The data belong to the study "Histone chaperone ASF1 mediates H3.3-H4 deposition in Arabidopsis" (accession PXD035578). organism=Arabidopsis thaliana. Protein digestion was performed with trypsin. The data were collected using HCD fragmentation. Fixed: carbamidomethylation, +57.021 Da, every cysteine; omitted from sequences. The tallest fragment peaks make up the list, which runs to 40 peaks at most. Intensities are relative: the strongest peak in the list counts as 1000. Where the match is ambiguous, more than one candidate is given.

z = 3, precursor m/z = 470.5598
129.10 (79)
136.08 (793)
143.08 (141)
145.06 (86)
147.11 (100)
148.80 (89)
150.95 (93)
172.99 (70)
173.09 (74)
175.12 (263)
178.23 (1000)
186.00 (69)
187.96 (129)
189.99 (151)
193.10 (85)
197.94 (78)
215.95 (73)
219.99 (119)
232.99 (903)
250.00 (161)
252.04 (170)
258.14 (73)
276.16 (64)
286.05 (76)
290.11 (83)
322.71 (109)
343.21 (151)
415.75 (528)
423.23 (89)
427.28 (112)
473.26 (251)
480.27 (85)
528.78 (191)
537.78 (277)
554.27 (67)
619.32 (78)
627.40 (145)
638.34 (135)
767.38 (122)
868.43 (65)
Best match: DGYEDGESILRR
Confidence: 0.99
PTMs: none
Formula: C58H92N18O23
Monoisotopic mass: 1408.6583 Da
Backbone bonds with an ion: 5 of 11
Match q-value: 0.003
Measured neutral mass: 1408.658 Da
Fragment assignments: 136.08 [immonium Y] | 145.06 [a2] | 175.12 [y1] | 322.71 [y5^2] | 415.75 [y7^2] | 427.28 [y3-NH3] | 473.26 [y8^2] | 528.78 [y9-H2O^2] | 537.78 [y9^2] | 627.40 [y5-NH3]